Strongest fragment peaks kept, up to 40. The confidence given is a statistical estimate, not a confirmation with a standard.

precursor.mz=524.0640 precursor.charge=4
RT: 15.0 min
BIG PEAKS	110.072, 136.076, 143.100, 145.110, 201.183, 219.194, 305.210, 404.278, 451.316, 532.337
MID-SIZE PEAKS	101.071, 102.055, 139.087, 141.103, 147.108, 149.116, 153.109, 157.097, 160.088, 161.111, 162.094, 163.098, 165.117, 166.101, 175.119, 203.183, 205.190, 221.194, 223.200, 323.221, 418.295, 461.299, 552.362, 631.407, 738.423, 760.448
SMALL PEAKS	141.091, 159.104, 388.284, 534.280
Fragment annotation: 451.316 (y1); 552.362 (y2); 738.423 (y4); 404.278 (b1); 532.337 (b2); 631.407 (b3); 760.448 (b4); 101.071 (imm(Q)); 102.055 (imm(E)); 136.076 (imm(Y)); 305.210 (intact tag)
Peptide: (itraq8)-VQVEYK(itraq8)GETK(itraq8) (very high)
Elemental formula: C73[13C]21H157N22[15N]3O27
Theoretical neutral mass: 2092.2296 Da
Intensity explained: 33%
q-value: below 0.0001
Neutral mass: 2092.227 Da
Order not fixed by the main ion series: Y5-K6, G7-E8

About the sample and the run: The sample material stems from Acanthochromis polyacanthus. Experimental condition: material: whole brain; time: juvenile, 5 weeks old; extract: protein, tryptic peptides, SCX fractionated; mixed channels: control and elevated CO2 (short-term, long-term, inter-generational) for sensitive and tolerant parental phenotypes. The sample was digested using trypsin. Recorded on Q Exactive HF.